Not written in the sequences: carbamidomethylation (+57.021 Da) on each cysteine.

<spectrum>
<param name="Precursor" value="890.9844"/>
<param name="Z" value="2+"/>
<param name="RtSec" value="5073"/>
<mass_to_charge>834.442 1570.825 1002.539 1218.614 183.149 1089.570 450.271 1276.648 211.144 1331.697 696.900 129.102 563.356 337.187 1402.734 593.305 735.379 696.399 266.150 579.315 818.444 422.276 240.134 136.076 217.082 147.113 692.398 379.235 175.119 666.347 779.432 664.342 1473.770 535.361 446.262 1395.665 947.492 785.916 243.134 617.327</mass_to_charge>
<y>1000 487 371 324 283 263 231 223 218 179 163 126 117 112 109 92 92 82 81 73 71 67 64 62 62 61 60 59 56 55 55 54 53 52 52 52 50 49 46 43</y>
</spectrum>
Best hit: LPPAAIESPAVAAPAYSR (confident)
Monoisotopic mass: 1779.9519 Da
Backbone bonds with an ion: 12 of 17
Source protein: Heat shock protein beta-1 (HSPB1, P04792)
Protein positions: 58-75
Organism: Homo sapiens
Assigned peaks: y8 (834.442), y16 (1570.825), y10 (1002.539), y12 (1218.614), a2 (183.149), y11 (1089.570), b5 (450.271), b2 (211.144), y13 (1331.697), b6 (563.356), PPAA internal (337.187), y14 (1402.734), y5 (593.305), y7 (735.379), PPA internal (266.150), PPAAIE internal (579.315), a5 (422.276), PAA internal (240.134), imm. Y (136.076), ES internal (217.082), b7 (692.398), b4 (379.235), y1 (175.119), y13++ (666.347), b8 (779.432), y6 (664.342), y15 (1473.770), a6 (535.361), y16++ (785.916), IE internal (243.134)

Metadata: Sampled organism(s): Homo sapiens. Sample conditions: material: saliva; clinical group: healthy; fraction: 4. Precursor fragmentation: HCD.